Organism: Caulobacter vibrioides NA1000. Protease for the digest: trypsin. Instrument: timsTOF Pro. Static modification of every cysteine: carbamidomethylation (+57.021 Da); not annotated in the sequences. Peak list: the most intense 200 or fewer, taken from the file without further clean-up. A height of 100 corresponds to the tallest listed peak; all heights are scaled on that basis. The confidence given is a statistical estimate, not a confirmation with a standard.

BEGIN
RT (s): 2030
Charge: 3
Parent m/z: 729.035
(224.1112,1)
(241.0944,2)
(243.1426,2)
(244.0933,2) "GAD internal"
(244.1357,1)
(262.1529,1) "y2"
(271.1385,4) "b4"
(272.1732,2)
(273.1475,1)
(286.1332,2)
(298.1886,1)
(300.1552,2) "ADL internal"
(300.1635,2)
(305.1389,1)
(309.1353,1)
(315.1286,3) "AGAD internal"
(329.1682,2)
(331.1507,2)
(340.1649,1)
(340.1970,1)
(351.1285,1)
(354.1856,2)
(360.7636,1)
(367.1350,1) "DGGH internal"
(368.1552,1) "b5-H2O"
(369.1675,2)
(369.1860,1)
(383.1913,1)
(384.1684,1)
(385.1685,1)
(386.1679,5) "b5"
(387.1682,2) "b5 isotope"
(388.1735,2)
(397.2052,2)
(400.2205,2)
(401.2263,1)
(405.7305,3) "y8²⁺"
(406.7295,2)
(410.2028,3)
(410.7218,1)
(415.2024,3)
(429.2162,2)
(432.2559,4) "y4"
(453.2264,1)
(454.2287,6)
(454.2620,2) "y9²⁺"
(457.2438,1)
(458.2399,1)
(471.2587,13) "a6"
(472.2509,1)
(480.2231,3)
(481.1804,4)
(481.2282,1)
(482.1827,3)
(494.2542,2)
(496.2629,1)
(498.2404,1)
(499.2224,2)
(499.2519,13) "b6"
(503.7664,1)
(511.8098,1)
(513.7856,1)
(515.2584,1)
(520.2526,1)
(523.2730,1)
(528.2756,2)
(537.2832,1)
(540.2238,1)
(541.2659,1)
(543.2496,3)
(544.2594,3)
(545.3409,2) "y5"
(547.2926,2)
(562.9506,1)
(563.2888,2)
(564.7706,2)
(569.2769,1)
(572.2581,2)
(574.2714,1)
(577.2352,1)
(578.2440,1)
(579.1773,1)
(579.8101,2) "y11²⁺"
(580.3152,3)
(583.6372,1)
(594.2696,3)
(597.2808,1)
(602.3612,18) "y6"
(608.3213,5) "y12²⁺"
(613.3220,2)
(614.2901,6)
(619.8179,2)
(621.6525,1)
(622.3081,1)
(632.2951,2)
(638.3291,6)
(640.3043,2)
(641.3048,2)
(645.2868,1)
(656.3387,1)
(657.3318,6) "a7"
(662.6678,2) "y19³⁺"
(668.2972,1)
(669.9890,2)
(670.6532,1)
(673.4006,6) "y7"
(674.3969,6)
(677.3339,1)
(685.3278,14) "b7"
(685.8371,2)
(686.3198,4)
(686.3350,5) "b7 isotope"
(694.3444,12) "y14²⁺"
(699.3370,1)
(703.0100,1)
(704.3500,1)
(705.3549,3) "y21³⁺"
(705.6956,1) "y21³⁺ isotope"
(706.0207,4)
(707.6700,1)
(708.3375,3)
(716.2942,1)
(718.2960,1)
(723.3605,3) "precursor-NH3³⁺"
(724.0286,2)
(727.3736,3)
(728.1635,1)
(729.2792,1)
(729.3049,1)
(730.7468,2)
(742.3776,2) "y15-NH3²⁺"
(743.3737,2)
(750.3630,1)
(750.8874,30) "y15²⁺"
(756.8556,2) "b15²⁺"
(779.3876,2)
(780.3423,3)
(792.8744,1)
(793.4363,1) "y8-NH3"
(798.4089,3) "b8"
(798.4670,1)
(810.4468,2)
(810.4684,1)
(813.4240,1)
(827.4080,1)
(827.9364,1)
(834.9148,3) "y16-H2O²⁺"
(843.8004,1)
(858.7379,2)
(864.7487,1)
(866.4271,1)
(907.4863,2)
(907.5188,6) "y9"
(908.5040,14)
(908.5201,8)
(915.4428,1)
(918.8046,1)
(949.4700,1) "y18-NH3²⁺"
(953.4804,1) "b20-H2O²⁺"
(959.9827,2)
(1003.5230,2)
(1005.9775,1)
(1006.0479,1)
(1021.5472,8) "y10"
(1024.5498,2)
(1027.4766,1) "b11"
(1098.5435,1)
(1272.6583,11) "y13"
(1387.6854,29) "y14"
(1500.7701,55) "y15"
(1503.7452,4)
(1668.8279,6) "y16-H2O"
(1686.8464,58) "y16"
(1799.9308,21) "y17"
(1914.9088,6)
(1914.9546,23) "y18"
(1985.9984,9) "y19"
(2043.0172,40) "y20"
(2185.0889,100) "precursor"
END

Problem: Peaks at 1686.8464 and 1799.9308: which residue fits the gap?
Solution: A gap of 113.0844 fits leucine or isoleucine (L/I), residue mass 113.0841.

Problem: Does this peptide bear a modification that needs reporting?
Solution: None to report.

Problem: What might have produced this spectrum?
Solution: AAGADLWLDGGHNPHAGLAVSR
Assignment confidence: 99%
Not ruled out: none close